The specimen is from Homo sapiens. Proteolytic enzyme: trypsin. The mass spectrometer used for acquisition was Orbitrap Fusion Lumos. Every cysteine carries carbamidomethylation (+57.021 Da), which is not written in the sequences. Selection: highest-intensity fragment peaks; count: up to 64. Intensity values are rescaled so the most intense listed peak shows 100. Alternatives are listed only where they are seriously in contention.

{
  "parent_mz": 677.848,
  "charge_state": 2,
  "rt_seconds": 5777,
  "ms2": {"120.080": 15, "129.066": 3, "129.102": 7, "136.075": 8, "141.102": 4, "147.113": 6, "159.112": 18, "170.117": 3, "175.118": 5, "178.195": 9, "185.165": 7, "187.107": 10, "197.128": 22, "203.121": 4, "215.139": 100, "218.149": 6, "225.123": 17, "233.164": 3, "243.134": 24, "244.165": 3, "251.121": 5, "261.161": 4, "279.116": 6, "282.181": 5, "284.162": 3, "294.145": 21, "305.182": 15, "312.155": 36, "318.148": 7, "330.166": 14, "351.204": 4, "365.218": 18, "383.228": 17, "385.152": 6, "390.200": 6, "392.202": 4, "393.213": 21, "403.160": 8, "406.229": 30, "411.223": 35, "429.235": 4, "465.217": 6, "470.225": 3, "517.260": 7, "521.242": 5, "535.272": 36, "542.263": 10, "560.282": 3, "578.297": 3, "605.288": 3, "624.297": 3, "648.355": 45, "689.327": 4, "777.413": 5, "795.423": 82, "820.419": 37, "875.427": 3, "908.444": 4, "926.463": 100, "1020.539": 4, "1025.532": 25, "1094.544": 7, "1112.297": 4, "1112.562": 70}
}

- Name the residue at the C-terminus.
  Lysine (K)

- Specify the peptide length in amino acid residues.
  Its length is 12 residues.

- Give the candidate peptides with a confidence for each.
  ELSVMFIETSAK - 0.99

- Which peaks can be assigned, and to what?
  imm(F): 120.080
y1-H2O+: 129.102
y1+: 147.113
int(SV-CO): 159.112
int(SV): 187.107
a2+: 215.139
y2+: 218.149
b2-H2O+: 225.123
int(FI-CO): 233.164
b2+: 243.134
int(MF-CO): 251.121
int(FI): 261.161
int(MF): 279.116
y3+: 305.182
b3-H2O+: 312.155
int(SVM): 318.148
b3+: 330.166
int(FIE): 390.200
int(MFI): 392.202
y4+: 406.229
b4-H2O+: 411.223
b4+: 429.235
int(SVMF): 465.217
y5-H2O+: 517.260
int(MFIE): 521.242
y5+: 535.272
b5-H2O+: 542.263
y6+: 648.355
b6-H2O+: 689.327
y7-H2O+: 777.413
y7+: 795.423
b7+: 820.419
y8-H2O+: 908.444
y8+: 926.463
y9+: 1025.532
y10-H2O+: 1094.544
y10+: 1112.562

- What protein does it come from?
  Ras-related protein Rab-6B (RAB6B, Q9NRW1), residues 147 to 158.

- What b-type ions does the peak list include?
  b2, b3, b4 and b7.

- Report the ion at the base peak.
  The signal at m/z 215.139 corresponds to a2+, namely the first 2 residues (EL), charge 1+, minus CO.